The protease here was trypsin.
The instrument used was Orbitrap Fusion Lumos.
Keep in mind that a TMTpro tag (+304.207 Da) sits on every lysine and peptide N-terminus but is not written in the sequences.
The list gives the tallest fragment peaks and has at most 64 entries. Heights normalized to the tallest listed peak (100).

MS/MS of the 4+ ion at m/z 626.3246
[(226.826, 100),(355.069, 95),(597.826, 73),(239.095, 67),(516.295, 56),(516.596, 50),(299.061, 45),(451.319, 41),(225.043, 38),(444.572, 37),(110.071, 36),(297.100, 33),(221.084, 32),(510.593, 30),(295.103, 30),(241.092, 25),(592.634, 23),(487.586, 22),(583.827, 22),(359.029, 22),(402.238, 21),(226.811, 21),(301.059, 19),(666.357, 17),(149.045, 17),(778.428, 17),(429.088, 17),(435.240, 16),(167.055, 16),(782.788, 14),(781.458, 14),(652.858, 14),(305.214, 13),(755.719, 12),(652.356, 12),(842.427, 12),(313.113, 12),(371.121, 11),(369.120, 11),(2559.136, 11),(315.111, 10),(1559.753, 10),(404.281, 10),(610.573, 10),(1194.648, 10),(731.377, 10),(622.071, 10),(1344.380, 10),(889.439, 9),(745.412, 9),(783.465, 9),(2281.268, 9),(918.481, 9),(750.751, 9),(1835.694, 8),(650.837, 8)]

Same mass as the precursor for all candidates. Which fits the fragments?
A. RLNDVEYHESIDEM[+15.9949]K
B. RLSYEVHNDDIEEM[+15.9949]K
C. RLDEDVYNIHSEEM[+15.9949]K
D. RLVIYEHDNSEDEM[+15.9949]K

A, which is RLNDVEYHESIDEM[+15.9949]K. Matching b and y ions: 11 for A, 4 for B, 2 for C and 3 for D.

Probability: 0.99
Annotated peaks:
451.319  y1
842.427  y4
402.238  b4^2+
516.295  b6^2+
1194.648  b7
597.826  b7^2+
666.357  b8^2+
444.572  b8^3+
487.586  b9^3+
516.596  b10^3+
592.634  b12^3+
778.428  y4-CH4SO
622.071  precursor-NH3^4+
110.071  imm H
305.214  intact tag